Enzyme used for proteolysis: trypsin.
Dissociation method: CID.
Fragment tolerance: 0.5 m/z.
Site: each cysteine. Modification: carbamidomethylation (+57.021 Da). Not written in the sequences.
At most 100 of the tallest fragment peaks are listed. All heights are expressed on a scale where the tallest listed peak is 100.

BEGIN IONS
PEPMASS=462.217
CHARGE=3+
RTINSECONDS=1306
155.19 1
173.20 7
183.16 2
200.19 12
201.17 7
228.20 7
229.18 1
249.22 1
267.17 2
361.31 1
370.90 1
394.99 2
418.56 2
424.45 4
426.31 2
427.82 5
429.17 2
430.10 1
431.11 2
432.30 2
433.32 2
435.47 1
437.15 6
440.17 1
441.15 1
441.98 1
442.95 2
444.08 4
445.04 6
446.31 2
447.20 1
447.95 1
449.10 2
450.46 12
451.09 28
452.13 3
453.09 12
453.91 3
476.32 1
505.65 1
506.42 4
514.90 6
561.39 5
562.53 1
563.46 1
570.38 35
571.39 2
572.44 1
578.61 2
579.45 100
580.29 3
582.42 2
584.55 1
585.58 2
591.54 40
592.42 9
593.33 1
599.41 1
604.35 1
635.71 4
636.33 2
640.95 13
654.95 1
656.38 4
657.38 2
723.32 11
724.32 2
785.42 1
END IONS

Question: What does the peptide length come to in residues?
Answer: The peptide is 12 residues long.

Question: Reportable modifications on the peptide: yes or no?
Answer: Negative.

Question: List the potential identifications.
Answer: NIEEHASQDVDK (prob. 0.99)

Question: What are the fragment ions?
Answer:
200.19	a2
228.20	b2
446.31	b8-H2O^2
450.46	y8^2
514.90	y9^2
570.38	y10-H2O^2
579.45	y10^2
635.71	y11^2

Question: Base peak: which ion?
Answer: The m/z 579.45 peak is y10^2, meaning the last 10 residues (EEHASQDVDK), charge 2+.